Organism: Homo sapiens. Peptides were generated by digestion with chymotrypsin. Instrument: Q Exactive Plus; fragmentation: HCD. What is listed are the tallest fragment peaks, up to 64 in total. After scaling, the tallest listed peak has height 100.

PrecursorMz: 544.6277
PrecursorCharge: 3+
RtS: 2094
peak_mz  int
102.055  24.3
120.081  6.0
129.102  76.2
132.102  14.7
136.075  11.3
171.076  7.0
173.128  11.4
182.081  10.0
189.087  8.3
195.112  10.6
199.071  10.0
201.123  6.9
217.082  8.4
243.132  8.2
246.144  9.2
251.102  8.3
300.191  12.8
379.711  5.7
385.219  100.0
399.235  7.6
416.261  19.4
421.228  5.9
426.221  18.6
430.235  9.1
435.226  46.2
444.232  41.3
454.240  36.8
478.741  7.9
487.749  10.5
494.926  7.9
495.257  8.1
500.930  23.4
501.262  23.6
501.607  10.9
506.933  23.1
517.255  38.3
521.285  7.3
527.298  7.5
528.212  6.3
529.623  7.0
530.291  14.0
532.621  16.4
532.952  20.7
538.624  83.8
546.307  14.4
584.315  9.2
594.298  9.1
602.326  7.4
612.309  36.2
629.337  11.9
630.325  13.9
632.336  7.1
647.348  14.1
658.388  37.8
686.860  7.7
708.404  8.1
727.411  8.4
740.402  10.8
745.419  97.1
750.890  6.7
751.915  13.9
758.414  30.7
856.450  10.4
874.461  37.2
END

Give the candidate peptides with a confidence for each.
* ESVRGTKESLERQL (prob. 99%)

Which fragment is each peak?
y(1) +L (132.102); y(3) +RQ (416.261); y(5) +LE (658.388); y(6) +S (745.419); y(7) +E (874.461); y(12)^2 (708.404); y(13)^2 +S (751.915); b(2) +ES (217.082); b(6) (630.325); b(7) +K (758.414); b(7)^2 (379.711); b(8)^2 +E (444.232); b(9)^2 +S (487.749); b(12)^2 +LER (686.860); b(13)^2 +Q (750.890); y(2)-NH3 (243.132); y(3)-NH3 (399.235); y(4)-H2O (527.298); y(6)-H2O (727.411); y(7)-H2O (856.450); b(2)-H2O (199.071); b(4)-H2O (454.240); b(6)-H2O (612.309); b(7)-H2O (740.402); b(8)-H2O^2 (435.226); b(9)-H2O^2 (478.741); a(1) (102.055); a(2) (189.087); a(6) (602.326); precursor-H2O^3 (538.624); int. SL-CO (173.128); int. SL (201.123)

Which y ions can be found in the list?
y1, y3, y5, y6, y7, y12 and y13.

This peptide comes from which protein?
Neurofilament medium polypeptide (NEFM, P07197), residues 332 to 345.